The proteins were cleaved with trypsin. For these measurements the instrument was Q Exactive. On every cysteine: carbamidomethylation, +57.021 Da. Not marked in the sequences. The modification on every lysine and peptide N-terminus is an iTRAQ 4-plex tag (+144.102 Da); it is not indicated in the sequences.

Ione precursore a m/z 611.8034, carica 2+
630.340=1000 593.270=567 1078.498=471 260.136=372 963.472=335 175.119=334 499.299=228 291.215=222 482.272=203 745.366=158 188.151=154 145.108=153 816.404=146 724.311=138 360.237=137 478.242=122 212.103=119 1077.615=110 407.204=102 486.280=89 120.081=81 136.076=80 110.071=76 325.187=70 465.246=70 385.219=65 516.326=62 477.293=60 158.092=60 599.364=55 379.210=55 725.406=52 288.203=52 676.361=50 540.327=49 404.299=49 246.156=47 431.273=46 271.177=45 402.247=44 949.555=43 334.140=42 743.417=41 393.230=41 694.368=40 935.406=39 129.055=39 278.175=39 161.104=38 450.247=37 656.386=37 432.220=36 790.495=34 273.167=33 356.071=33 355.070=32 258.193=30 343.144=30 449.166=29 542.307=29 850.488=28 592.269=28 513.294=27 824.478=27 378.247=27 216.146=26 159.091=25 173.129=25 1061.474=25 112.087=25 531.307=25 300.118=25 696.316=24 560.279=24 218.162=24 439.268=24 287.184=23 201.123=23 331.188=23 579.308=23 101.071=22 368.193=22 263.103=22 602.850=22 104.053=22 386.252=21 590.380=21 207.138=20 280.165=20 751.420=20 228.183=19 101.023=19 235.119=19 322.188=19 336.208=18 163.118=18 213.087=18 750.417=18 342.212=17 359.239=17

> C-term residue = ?
It is arginine (R).

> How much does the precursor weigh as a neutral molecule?
Computed: 1221.592 Da. Method: (m/z − 1.00728) × 2.

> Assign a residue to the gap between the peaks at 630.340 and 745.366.
A gap of 115.026 fits aspartate (D), residue mass 115.027.

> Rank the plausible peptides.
{"DFADMPNLR": "99%"}

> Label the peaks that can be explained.
imm. M (104.053), imm. R-NH3 (112.087), imm. F (120.081), whole tag (145.108), y1-NH3 (158.092), y1 (175.119), PN internal (212.103), b1 (260.136), y2-NH3 (271.177), y2 (288.203), PNL internal (325.187), FAD internal (334.140), MPN internal (343.144), a2 (379.210), y3-NH3 (385.219), y3 (402.247), b2 (407.204), a3 (450.247), b3 (478.242), y4-NH3 (482.272), y4 (499.299), b4 (593.270), y5 (630.340), a5 (696.316), b5 (724.311), y6 (745.366), y7 (816.404), b7 (935.406), y8 (963.472)